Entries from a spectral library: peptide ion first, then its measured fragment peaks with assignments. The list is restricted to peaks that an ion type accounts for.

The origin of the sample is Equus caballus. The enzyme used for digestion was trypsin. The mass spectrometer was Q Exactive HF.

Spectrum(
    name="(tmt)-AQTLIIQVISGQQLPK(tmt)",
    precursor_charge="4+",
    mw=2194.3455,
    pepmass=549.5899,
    msms={
    186.087: (5, "internal-GQ"),
    228.134: (5, "internal-QV"),
    230.170: (19, "cleaved tag"),
    237.168: (12, "y2(2+)"),
    242.150: (13, "internal-IQ"),
    273.119: (7, "internal-SGQ"),
    341.218: (7, "internal-IQV"),
    376.275: (32, "y1"),
    401.178: (4, "internal-SGQQ"),
    429.265: (5, "b2"),
    473.328: (100, "y2"),
    512.303: (6, "b3-H2O"),
    530.314: (21, "b3"),
    586.412: (7, "y3"),
    615.404: (4, "a4"),
    643.398: (41, "b4"),
    756.482: (45, "b5"),
    869.566: (12, "b6"),
    997.623: (12, "b7"),
    1096.695: (3, "b8")
}
)
Certainty: 99%

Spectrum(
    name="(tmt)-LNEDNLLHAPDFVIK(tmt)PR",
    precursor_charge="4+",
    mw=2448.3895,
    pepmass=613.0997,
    msms={
    110.072: (100, "imm(H)"),
    175.119: (5, "y1"),
    181.108: (37, "internal-HA-CO"),
    209.103: (55, "internal-HA"),
    213.087: (9, "internal-PD"),
    230.170: (20, "cleaved tag"),
    251.150: (14, "internal-LH"),
    255.145: (5, "y2-NH3"),
    272.171: (11, "y2"),
    322.187: (8, "internal-LHA"),
    343.254: (10, "b1"),
    360.155: (8, "internal-PDF"),
    457.297: (11, "b2"),
    459.223: (5, "internal-PDFV"),
    470.280: (5, "y10(3+)"),
    494.828: (38, "y6(2+)"),
    552.342: (5, "y7(2+)"),
    586.339: (14, "b3"),
    589.822: (5, "b8(2+)"),
    600.868: (75, "y8(2+)"),
    629.429: (6, "y3"),
    636.387: (47, "y9(2+)"),
    701.366: (46, "b4"),
    704.916: (11, "y10(2+)"),
    742.513: (10, "y4"),
    787.414: (7, "a5"),
    815.409: (83, "b5"),
    841.581: (5, "y5"),
    900.498: (20, "a6"),
    928.493: (43, "b6"),
    929.565: (7, "internal-PDFVIK(tmt)"),
    988.650: (12, "y6"),
    1013.583: (4, "a7"),
    1041.578: (28, "b7"),
    1103.677: (5, "y7"),
    1200.730: (42, "y8"),
    1271.766: (9, "y9")
}
)
Certainty: 99%

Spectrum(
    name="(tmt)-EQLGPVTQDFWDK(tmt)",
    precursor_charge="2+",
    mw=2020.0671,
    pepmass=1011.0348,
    msms={
    230.170: (100, "cleaved tag"),
    331.217: (16, "a1"),
    359.212: (33, "b1"),
    376.275: (69, "y1"),
    459.276: (10, "a2"),
    487.271: (58, "b2"),
    491.303: (17, "y2"),
    572.360: (19, "a3"),
    600.355: (29, "b3"),
    657.376: (27, "b4"),
    677.382: (15, "y3"),
    824.450: (29, "y4"),
    825.504: (11, "a6"),
    853.499: (15, "b6"),
    939.478: (12, "y5"),
    954.547: (6, "b7"),
    1002.532: (8, "precursor-NH3(2+)"),
    1067.534: (6, "y6"),
    1082.602: (5, "b8"),
    1168.581: (16, "y7"),
    1197.631: (22, "b9"),
    1344.698: (6, "b10"),
    1364.707: (11, "y9"),
    1421.727: (21, "y10"),
    1534.808: (7, "y11"),
    1645.813: (14, "b12")
}
)
Certainty: 99%